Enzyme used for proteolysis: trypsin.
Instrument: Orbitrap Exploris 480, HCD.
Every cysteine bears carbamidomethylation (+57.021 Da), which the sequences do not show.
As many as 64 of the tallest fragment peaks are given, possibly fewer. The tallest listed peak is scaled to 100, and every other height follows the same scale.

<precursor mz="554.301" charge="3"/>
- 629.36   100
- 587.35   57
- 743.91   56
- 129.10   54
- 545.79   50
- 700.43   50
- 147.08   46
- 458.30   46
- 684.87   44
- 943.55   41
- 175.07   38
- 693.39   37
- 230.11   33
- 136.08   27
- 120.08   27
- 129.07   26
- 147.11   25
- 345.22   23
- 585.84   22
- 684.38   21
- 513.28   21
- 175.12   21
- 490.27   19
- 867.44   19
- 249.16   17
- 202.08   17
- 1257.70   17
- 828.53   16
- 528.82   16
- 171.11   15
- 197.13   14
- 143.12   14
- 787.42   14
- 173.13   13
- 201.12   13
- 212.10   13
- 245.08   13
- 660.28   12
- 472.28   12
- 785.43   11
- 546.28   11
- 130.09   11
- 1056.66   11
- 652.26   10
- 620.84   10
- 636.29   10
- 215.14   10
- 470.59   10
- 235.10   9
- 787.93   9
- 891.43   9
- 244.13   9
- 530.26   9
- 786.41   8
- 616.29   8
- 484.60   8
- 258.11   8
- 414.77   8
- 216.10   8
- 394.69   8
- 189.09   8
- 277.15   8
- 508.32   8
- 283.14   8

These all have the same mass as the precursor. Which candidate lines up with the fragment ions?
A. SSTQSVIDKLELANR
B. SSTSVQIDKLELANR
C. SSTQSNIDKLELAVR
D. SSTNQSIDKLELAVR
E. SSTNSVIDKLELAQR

C, which is SSTQSNIDKLELAVR. Number of matched b and y ions: 8 for A, 5 for B, 17 for C, 15 for D and 5 for E.

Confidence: 0.99
Peaks accounted for:
- int. AV-CO, 143.12
- a2, 147.08
- int. AV, 171.11
- b2, 175.07
- y1, 175.12
- int. SN, 202.08
- int. TQ-H2O, 212.10
- int. QS, 216.10
- int. TQ, 230.11
- int. DK, 244.13
- b3-H2O, 258.11
- y3, 345.22
- y7++, 414.77
- y4, 458.30
- y8++, 472.28
- y9++, 528.82
- y10++, 585.84
- y5, 587.35
- y11-NH3++, 620.84
- y11++, 629.36
- y12-H2O++, 684.38
- y12-NH3++, 684.87
- y12++, 693.39
- y6, 700.43
- y13++, 743.91
- y14++, 787.42
- y7, 828.53
- y8, 943.55
- y11, 1257.70